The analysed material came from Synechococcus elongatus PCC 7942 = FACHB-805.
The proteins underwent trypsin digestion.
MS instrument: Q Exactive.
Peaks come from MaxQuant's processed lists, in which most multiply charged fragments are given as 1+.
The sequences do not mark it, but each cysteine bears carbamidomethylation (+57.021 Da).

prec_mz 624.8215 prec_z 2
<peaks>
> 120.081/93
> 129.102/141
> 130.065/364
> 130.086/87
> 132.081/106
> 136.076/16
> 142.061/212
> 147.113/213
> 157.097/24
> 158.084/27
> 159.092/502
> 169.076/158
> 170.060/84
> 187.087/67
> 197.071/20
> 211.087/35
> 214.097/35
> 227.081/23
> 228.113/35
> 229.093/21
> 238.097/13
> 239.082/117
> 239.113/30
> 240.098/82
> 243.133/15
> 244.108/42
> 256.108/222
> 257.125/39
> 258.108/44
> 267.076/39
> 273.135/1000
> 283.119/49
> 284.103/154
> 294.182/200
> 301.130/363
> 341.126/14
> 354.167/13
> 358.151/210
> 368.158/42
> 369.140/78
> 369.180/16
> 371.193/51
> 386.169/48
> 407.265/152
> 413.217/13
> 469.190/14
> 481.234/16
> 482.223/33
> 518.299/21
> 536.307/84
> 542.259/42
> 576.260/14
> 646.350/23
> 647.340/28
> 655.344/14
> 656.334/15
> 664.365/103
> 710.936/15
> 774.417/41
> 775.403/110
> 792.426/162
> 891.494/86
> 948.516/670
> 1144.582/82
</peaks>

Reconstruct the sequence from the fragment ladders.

From precursor m/z 624.8215 and charge 2+, the neutral mass comes to 1247.628 Da.

From a start of water plus a proton (19.018), the y ions read from the C-terminal end:
y1 147.113: +128.095 = K
y2 294.182: +147.069 = F
y3 407.265: +113.083 = L/I
y4 536.307: +129.042 = E
y5 664.365: +128.058 = Q
y6 792.426: +128.061 = Q
y7 891.494: +99.068 = V
y8 948.516: +57.022 = G
Spacing between the final y ion and MH+: 300.12 = a gap, perhaps H + Y, or N + W

In the b series, reading runs from the N-terminus and begins at a proton (1.007):
b2 301.130: +300.123 = a gap, perhaps H + Y, or N + W
b3 358.151: +57.021 = G

The steps fix [gap 300.123]GVQQELFK, where a mass stands for residues that they leave open. Read L as L or I.

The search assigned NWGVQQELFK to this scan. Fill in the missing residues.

300.123 Da is NW, whose residues add up to 300.122.
Total: 1247.630 Da calculated, 1247.628 Da from the precursor.

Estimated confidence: near certain
Fragment annotation: immonium F (120.08); y1-H2O (129.10); y1-NH3 (130.09); y1 (147.11); int. GV (157.10); immonium W (159.09); int. QE-H2O (240.10); int. EL (243.13); int. WG (244.11); int. QQ (257.13); int. QE (258.11); a2 (273.14); b2-H2O (283.12); b2-NH3 (284.10); y2 (294.18); b2 (301.13); b3-NH3 (341.13); b3 (358.15); int. QQE-H2O (368.16); int. QEL (371.19); int. QQE (386.17); y3 (407.27); int. GVQQ (413.22); y4-H2O (518.30); y4 (536.31); y5-H2O (646.35); y5-NH3 (647.34); y5 (664.37); y6-H2O (774.42); y6-NH3 (775.40); y6 (792.43); y7 (891.49); y8 (948.52)